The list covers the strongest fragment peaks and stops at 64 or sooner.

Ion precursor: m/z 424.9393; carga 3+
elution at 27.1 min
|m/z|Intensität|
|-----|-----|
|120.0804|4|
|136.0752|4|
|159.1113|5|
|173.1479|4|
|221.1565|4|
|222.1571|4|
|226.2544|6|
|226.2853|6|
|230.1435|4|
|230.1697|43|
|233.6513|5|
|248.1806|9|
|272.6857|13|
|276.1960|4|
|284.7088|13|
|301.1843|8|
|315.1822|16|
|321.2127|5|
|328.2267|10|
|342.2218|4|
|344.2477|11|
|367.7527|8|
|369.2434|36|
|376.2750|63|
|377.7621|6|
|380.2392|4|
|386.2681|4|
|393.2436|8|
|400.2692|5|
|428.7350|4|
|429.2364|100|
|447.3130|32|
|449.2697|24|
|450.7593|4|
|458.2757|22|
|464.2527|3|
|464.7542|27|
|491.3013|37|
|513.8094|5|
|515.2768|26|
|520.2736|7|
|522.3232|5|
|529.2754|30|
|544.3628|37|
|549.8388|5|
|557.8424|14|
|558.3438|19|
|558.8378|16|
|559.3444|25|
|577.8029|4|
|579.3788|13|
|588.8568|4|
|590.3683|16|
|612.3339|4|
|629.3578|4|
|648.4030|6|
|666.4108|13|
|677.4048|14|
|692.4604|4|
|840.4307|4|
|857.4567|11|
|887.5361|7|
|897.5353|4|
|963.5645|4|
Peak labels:
376.2750	y1 +K[+229.1629]
491.3013	y2 +D
590.3683	y3 +V
677.4048	y4 +S
887.5361	y6 +PL
386.2681	b1 +[+229.1629]-R
342.2218	b4^2 +PLS
897.5353	b6 +VD
449.2697	b6^2
233.6513	b2-NH3^2
579.3788	b3-NH3
666.4108	b4-NH3
230.1697	cleaved tag
Proposed sequence: [+229.1629]-RPLSVDK[+229.1629] - confident
Modified residues: a TMT 6/10/11-plex tag on the N-terminus and a TMT 6/10/11-plex tag on K7
Precursor error: -0.5 ppm
Intensity explained: 28%
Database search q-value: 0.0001
Protein match: CREB-regulated transcription coactivator 1 (CRTC1, Q6UUV9)
Protein's organism: Homo sapiens
Measured neutral mass: 1271.796 Da
Residues the ladder does not order: P2-L3

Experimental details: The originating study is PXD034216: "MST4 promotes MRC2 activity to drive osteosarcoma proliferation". The sample under study is from Homo sapiens. Sample details: strain: SaOS-2; material: osteosarcoma cells; tmt mix: MST4 overexpression and empty vector control, three replicates each. enzyme=trypsin. Fragment spectra were generated by HCD and measured on Orbitrap Fusion.